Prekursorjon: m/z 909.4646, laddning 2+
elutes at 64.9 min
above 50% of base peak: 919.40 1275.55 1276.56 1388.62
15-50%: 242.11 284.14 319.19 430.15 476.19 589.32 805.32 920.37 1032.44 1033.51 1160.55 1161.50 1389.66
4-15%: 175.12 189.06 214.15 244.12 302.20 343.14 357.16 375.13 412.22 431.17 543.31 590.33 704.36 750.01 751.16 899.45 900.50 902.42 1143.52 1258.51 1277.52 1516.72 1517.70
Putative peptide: STLQIDQLNTDLTAER
Confidence: very strong
Monoisotopic mass: 1816.9167 Da | Share of listed intensity explained: 88% | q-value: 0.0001 | Order not fixed by the main ion series: S1-T2, A14-E15
Labelled peaks:
y1 175.12
y3 375.13
y4 476.19
y5 589.32
y6 704.36
y7 805.32
y8 919.40
y9 1032.44
y10 1160.55
y11 1275.55
y12 1388.62
y13 1516.72
b2 189.06
b3 302.20
b4 430.15
b5 543.31
b8 899.45
y3-H2O 357.16
y8-NH3 902.42
y10-NH3 1143.52
y11-NH3 1258.51
y13-H2O++ 750.01
b3-H2O 284.14
b4-H2O 412.22
prec-H2O++ 900.50
b4 iso1 431.17
y5 iso1 590.33
y8 iso1 920.37
y9 iso1 1033.51
y10 iso1 1161.50
y11 iso1 1276.56
y12 iso1 1389.66
y13 iso1 1517.70

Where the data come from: The origin of the sample is Xenopus laevis. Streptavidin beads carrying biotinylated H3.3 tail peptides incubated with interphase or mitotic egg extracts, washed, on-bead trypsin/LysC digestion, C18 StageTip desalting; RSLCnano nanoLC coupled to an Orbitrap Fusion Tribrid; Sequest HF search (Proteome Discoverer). Digested with trypsin. Fragment ions were generated by HCD. Fragments were measured at unit resolution, so match them within 0.5 m/z.